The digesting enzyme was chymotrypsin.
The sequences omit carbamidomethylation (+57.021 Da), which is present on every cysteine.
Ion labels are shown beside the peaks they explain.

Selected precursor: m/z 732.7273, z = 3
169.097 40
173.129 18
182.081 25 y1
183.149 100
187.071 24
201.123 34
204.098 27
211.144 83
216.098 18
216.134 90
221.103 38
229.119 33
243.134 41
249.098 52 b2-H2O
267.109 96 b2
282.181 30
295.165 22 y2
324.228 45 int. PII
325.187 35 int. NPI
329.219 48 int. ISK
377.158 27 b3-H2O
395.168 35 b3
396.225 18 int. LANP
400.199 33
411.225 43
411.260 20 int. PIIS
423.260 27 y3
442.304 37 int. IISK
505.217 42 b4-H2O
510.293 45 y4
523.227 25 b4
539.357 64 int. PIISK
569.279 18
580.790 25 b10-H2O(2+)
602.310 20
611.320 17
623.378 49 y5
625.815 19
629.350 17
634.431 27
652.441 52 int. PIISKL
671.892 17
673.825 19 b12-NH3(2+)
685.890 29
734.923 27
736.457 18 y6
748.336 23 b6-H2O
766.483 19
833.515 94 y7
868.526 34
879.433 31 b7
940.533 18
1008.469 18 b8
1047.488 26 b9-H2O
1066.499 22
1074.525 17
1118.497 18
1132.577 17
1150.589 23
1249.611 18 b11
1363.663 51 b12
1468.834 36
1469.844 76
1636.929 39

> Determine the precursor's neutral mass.
2195.160 Da [(m/z − 1.00728) × 3].

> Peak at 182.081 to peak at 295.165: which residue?
That is a gap of 113.084, so it matches leucine or isoleucine (L/I) (residue mass 113.084).

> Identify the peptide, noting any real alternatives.
EHQQKDLEGLANPIISKLY (99%)

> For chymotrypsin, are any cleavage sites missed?
Missed cleavage count: 3; located after L7, L10 and L18.

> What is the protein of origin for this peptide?
Heat shock protein hsp-1 (hsp-1, P09446), residues 594 to 612.